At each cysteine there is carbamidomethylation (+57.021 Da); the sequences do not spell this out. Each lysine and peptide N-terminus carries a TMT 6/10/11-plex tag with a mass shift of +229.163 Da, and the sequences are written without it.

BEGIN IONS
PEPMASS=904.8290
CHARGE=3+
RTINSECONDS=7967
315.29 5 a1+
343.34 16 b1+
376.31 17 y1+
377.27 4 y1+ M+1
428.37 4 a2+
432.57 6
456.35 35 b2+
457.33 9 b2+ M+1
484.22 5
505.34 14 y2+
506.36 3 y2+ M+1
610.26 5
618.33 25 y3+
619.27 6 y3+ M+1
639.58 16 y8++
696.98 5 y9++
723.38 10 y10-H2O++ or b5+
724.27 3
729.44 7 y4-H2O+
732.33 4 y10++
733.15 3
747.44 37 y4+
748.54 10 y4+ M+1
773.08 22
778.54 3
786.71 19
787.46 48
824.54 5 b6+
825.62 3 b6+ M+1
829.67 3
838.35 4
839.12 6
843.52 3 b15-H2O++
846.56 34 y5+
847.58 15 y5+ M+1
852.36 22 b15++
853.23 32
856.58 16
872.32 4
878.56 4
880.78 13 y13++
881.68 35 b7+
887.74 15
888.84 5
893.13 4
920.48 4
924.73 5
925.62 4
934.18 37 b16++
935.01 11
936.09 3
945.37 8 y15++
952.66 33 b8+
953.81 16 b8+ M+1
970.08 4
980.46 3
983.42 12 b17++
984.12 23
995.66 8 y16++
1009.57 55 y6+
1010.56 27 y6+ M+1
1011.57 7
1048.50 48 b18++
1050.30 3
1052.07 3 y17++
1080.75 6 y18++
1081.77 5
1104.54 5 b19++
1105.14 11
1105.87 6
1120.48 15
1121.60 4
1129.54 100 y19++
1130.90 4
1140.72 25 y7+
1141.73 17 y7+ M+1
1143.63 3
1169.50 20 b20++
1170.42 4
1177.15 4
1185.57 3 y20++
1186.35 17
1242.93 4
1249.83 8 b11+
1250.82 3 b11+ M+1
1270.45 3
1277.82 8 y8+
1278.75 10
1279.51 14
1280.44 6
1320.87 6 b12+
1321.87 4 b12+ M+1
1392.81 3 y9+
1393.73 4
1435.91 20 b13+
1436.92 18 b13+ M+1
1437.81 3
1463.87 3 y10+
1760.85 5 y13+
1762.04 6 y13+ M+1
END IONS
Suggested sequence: IIPGLTGAPAEADHMYVELEK, almost certain, 99%
Mods: only the fixed ones; Elemental formula: C117[13C]8H200N26[15N]2O36S; Calculated mass: 2711.4610 Da; Precursor error: +1.5 ppm; Explained intensity: 69%; Bonds covered: 18 of 20; Protein's organism: Paratrimastix pyriformis; Measured neutral mass: 2711.465 Da; Cleavage: one end was not made by the enzyme

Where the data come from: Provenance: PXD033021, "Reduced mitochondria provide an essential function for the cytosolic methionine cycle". The analysed material came from Paratrimastix pyriformis. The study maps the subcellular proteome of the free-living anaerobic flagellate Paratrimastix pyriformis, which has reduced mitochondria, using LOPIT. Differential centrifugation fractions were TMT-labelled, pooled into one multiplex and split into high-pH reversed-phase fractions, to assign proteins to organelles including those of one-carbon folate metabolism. Sample conditions: material: cells; tmt channels: differential centrifugation subcellular fractions (LOPIT). Protein digestion was performed with trypsin. Instrument and fragmentation method: Orbitrap Fusion, CID. Fragments were measured at unit resolution, so match them within 0.5 m/z.